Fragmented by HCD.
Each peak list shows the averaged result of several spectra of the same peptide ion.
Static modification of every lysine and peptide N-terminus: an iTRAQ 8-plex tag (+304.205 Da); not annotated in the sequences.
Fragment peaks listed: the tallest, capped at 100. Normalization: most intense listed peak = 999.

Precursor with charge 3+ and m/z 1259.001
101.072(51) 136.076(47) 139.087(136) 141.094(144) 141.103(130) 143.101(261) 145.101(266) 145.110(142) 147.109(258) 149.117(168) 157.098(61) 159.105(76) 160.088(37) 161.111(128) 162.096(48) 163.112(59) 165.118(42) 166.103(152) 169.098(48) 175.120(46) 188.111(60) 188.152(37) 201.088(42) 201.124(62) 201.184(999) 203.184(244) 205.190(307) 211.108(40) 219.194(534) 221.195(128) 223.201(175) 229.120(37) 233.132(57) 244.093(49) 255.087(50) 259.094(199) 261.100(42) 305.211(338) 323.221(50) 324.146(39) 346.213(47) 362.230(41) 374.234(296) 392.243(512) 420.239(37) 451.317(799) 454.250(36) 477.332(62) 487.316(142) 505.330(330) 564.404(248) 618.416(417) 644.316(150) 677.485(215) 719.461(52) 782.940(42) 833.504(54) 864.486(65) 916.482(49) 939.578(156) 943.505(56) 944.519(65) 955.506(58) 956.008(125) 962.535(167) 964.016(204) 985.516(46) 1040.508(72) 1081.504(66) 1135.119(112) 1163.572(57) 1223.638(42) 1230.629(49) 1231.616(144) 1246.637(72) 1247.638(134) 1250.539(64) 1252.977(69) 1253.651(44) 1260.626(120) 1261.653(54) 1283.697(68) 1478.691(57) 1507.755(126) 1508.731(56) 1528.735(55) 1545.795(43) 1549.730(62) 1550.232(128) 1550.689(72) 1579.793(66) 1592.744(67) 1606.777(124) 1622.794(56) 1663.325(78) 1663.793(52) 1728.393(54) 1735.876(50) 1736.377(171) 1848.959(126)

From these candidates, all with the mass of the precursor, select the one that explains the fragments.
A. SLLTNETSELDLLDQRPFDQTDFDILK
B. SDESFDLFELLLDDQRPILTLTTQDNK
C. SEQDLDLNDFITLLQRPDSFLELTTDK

A
Matching the b and y ions to the spectrum gives 18 for A, 2 for B and 2 for C.

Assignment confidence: 0.99
Peaks accounted for:
- y1, 451.317
- y2, 564.404
- y3, 677.485
- y5, 939.578
- y8, 1283.697
- y10, 1545.795
- y13^2, 964.016
- y23^2, 1528.735
- b1, 392.243
- b2, 505.330
- b3, 618.416
- b4, 719.461
- b5, 833.504
- b6, 962.535
- b11, 1507.755
- b14, 1848.959
- b19^2, 1246.637
- b24^2, 1549.730
- y13-17^2, 955.506
- b2-18, 487.316
- b6-18, 944.519
- b9-18, 1261.653
- a2, 477.332
- parent-18^3, 1252.977
- immonium Q, 101.072
- tag ion, 305.211
- y13-17^2 13C, 956.008
- b24^2 13C, 1550.232